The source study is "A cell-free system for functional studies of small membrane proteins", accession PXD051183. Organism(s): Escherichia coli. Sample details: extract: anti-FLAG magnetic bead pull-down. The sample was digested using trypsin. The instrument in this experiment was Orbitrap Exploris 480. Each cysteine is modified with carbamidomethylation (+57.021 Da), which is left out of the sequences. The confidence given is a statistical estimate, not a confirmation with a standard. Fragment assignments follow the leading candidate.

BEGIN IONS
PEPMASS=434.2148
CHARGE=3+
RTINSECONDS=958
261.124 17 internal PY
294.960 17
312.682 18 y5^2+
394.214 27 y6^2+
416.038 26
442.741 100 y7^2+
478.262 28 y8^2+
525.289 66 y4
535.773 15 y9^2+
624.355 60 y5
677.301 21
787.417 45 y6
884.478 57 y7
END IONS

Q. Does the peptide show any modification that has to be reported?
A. No, none to report.

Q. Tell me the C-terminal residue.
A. R = arginine.

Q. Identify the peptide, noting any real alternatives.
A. TEDAPYVHNVR (0.99)